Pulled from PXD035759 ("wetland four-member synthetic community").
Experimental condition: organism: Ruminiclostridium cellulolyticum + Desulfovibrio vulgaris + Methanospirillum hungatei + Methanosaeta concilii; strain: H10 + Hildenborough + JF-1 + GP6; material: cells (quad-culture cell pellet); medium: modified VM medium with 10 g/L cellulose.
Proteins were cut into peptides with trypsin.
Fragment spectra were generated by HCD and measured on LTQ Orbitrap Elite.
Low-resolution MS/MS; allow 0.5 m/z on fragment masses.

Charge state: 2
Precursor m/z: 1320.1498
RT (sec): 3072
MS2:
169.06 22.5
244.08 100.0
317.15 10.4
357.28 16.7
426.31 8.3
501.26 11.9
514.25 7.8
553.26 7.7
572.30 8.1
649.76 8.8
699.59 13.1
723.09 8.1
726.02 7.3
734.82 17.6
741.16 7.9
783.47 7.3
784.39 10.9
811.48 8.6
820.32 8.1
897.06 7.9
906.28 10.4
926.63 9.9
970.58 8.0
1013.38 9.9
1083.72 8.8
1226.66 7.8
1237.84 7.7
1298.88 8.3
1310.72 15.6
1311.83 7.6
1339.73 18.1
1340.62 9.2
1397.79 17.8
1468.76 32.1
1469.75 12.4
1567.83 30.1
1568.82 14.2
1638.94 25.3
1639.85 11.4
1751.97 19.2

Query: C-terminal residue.
Glycine, i.e. G.

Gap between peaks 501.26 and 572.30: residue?
gap=71.04; residue=alanine (A); residue mass=71.04

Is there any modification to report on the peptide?
No.

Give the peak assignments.
244.08 y3 +PAG, 357.28 y4 +L, 501.26 y6 +GS, 572.30 y7 +A, 426.31 b5, 811.48 b9, 926.63 b10 +D, 1226.66 b12 +HY, 1339.73 b13 +L, 1468.76 b14 +E, 734.82 b14^2, 1567.83 b15 +V, 784.39 b15^2, 1638.94 b16 +A, 1751.97 b17 +L, 726.02 b14-18^2, 783.47 a9, 1340.62 b13 isotope, 1469.75 b14 isotope, 1568.82 b15 isotope, 1639.85 b16 isotope

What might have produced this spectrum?
AVSPAVTNADHYLEVALNSDAGSLPAG
Probability: 99%

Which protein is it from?
Cellulosome anchoring protein cohesin region (Ccel_0728, B8I7V0, Ruminiclostridium cellulolyticum), residues 110 to 136.

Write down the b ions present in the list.
b5, b9, b10, b12, b13, b14, b15, b16 and b17.